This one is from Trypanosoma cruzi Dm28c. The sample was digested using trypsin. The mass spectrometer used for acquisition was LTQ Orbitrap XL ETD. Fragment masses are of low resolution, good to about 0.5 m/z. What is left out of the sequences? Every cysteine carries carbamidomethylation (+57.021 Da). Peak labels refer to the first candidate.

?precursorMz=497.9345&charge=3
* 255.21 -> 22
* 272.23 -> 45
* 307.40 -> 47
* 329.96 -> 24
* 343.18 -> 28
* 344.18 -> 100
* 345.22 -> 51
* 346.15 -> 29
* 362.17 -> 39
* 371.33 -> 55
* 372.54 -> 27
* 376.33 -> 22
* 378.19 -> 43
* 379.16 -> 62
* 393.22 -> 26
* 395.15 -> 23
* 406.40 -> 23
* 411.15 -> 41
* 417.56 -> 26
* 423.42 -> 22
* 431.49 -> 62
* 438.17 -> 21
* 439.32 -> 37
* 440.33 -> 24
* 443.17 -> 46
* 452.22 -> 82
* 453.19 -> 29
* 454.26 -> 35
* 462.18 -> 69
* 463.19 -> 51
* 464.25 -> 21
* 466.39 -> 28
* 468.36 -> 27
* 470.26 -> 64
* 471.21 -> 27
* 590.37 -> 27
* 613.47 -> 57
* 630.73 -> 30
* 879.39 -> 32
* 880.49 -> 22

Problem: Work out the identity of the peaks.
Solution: 255.21 y2-NH3; 272.23 y2; 307.40 y5^2; 371.33 y3; 378.19 b3; 423.42 y7^2; 431.49 b8-H2O^2; 452.22 y8^2; 590.37 b5; 613.47 y5; 879.39 b8; 880.49 b8 M+1

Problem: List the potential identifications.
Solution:
- VDYIVGTMIEVPR [almost certain]